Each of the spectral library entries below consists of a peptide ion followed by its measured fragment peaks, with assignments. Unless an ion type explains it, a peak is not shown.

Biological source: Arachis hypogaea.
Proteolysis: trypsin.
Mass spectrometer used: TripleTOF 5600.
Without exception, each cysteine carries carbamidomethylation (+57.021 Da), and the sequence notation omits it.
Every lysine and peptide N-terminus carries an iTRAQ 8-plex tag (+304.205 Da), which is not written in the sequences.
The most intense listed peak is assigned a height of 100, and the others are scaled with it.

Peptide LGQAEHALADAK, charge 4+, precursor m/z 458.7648
110.071	83	imm H
338.144	16	int AEH
418.295	42	b1
451.316	100	y1
475.312	22	b2
506.271	9	b7++
522.357	14	y2
575.380	8	a3
603.382	16	b3
674.419	9	b4
775.459	13	a5
803.458	63	b5
940.521	60	b6
1011.573	21	y7-H2O
1124.637	11	b8
1195.670	10	b9
1310.698	23	b10
Posterior probability: 0.99

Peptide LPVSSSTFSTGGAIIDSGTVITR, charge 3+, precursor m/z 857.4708
175.117	16	y1
216.098	8	int TGG
259.145	7	y2-NH3
287.134	7	int TGGA
305.209	16	whole tag
372.227	6	y3-NH3
390.302	10	a1
418.291	100	b1
614.419	13	b3
646.384	10	y6
701.437	7	b4
715.412	6	y7-H2O
733.422	55	y7
875.509	7	b6
958.560	9	b7-H2O
961.520	42	y9
976.551	9	b7
1074.606	19	y10
1123.648	6	b8
1145.669	6	y11
1202.673	8	y12
1360.743	8	y14
1447.746	6	y15
1496.801	6	b13
Posterior probability: 0.99

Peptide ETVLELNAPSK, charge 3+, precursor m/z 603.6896
215.137	7	int LE-CO
225.123	6	int LE-H2O
228.134	10	int LN
243.133	16	int LE
305.210	13	whole tag
434.263	26	b1
451.314	35	y1
517.289	25	b2-H2O
520.337	8	y2-H2O
535.302	55	b2
538.350	40	y2
588.362	8	y8++
606.378	18	a3
616.353	19	b3-H2O
634.363	69	b3
635.396	100	y3
719.456	9	a4
747.453	48	b4
820.481	6	y5
848.505	6	a5
876.502	77	b5
989.598	12	b6
1103.604	6	b7
1174.674	9	b8
Posterior probability: 0.99

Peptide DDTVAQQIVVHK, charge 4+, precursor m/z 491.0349
101.071	9	imm Q
110.071	44	imm H
200.103	29	int AQ
214.156	17	int QI-CO
242.148	7	int QI
305.213	14	whole tag
328.159	26	int AQQ
344.228	9	y3++
420.238	61	b1
451.313	56	y1
514.331	8	y6++
535.259	81	b2
588.382	69	y2
608.322	10	a3
618.299	38	b3-H2O
636.311	100	b3
687.448	31	y3
717.370	9	b4-H2O
735.389	23	b4
786.515	12	y4
899.587	9	y5
1010.639	15	y6-NH3
1138.679	16	y7-NH3
1155.718	10	y7
1226.750	22	y8
Posterior probability: 0.99

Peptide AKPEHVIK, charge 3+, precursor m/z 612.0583
110.068	83	imm H
305.208	60	whole tag
348.260	39	a1
376.247	90	b1
451.313	100	y1
564.410	70	y2
663.464	36	y3
800.527	45	y4
808.541	63	b2
1026.621	80	y6
1034.644	43	b4
1171.697	69	b5
1383.835	33	b7
Posterior probability: 0.99

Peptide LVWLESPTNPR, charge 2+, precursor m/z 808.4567
175.117	2	y1
255.144	3	y2-NH3
272.170	3	y2
390.295	2	a1
418.293	15	b1
517.360	7	b2
671.343	6	y6
703.440	3	b3
800.377	2	y7
913.463	3	y8
1099.542	2	y9
1615.898	100	parent
Posterior probability: 0.99